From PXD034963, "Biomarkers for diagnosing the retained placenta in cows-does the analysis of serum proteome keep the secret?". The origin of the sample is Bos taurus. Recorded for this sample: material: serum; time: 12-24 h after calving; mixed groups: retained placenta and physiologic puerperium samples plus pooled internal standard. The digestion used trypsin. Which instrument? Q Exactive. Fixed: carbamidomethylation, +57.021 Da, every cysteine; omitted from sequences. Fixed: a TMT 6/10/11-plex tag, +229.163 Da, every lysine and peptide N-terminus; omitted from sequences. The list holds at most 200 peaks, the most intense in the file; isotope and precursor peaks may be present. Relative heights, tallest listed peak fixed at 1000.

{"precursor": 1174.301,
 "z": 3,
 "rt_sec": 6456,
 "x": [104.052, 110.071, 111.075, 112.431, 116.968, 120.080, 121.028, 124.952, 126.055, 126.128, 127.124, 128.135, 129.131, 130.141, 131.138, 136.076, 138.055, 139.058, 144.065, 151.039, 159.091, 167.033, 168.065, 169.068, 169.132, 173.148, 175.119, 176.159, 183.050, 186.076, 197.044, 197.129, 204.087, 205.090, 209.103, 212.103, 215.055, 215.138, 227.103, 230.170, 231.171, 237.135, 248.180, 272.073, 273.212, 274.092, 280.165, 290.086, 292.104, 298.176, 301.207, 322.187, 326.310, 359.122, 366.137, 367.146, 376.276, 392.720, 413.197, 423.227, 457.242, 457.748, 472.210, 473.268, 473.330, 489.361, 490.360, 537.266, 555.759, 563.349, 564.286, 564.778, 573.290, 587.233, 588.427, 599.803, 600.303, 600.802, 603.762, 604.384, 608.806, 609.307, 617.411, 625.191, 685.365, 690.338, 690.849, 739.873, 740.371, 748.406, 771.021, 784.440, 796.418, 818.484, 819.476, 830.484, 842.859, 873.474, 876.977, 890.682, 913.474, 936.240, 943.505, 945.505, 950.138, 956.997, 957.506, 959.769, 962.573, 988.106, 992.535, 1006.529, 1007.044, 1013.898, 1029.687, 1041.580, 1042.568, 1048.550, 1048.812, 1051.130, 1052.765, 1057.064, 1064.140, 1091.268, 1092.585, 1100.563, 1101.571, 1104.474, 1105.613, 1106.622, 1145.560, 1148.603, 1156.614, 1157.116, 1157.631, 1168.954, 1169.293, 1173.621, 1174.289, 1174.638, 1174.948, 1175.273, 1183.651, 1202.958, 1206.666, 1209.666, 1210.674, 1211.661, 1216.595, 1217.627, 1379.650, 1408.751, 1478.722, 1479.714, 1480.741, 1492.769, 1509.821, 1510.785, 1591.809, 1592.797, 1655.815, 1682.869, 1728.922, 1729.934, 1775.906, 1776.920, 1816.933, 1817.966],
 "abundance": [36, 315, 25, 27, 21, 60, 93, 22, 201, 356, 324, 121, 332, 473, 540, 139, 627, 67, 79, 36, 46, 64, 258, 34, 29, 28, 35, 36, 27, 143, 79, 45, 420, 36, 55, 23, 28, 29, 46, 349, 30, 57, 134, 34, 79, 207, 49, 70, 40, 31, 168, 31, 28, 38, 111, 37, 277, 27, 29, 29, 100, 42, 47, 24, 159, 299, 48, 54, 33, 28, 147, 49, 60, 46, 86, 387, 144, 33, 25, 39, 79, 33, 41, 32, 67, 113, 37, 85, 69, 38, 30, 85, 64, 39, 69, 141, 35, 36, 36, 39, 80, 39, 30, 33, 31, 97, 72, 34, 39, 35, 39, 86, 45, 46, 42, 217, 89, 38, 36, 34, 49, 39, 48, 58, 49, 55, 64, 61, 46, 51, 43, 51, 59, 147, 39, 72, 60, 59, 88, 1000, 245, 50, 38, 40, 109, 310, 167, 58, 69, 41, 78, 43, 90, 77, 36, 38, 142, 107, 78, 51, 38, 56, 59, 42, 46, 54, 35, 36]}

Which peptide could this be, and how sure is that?
APSAEVEMTAYVILAHVTAQPAPNPEDLK (confidence 0.99)

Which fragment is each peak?
tag reporter = 131.14 | tag reporter = 130.14 | tag reporter = 126.13 | intact tag = 230.17 | tag reporter = 129.13 | tag reporter = 127.12 | imm. H = 110.07 | y9 = 1209.67 | y2 = 489.36 | y1 = 376.28 | y7 = 1041.58 | b1 = 301.21 | y9 M+1 = 1210.67 | b20^2 M+1 = 1157.12 | y12 = 1509.82 | y5 = 830.48 | imm. Y = 136.08 | tag reporter = 128.14 | b16^2 = 957.00 | b12 = 1478.72 | p^3 = 1174.29 | b17^2 = 1006.53 | b6 = 784.44 | b7 = 913.47 | a1 = 273.21 | b13 = 1591.81 | b11 = 1379.65 | b12 M+1 = 1479.71 | b16^2 M+1 = 957.51 | b10 = 1216.60 | b5 = 685.37 | y13-NH3^2 = 796.42 | b20^2 = 1156.61 | y14-NH3 = 1728.92 | b15 M+1 = 1776.92 | b19^2 = 1092.59 | y2 M+1 = 490.36 | b15 = 1775.91 | b9 = 1145.56 | y11 = 1408.75 | y14-NH3 M+1 = 1729.93 | b18^2 = 1057.06 | y3 = 604.38 | y12-NH3 = 1492.77 | imm. M = 104.05 | y14^2 = 873.47 | int(LAH) = 322.19 | intact tag M+1 = 231.17 | imm. H M+1 = 111.08

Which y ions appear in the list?
y1, y2, y3, y5, y7, y9, y11, y12 and y14.